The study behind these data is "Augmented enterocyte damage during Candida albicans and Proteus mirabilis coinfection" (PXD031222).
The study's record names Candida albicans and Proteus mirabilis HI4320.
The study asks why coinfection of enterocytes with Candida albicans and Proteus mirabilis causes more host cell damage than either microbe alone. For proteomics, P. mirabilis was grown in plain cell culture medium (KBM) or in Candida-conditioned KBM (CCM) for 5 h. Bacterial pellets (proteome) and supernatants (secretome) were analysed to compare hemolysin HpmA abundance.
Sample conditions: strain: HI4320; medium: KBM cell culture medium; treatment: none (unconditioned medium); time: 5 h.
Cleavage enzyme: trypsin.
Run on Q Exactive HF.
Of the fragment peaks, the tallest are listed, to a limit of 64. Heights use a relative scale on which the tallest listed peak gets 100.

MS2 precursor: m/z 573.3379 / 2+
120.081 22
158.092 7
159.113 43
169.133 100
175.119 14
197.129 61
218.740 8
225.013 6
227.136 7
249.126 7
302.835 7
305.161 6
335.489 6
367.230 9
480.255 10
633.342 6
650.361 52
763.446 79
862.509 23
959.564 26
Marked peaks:
y1 +R	175.119
y4 +GTF	480.255
y6 +GL	650.361
y7 +L	763.446
y8 +V	862.509
y9 +P	959.564
y1-NH3	158.092
y2-NH3	305.161
y6-NH3	633.342
a2	159.113
int(VP-CO)	169.133
int(VP)	197.129
int(PVLG)	367.230
immonium F	120.081
Peptide matches: {"SVPVLGLGTFR": "99%"}
Molecular formula: C53H88N14O14
Mass error: +0.7 ppm
Organism: Proteus mirabilis
Order taken from the database: S1-V2, G6-L7, G8-F10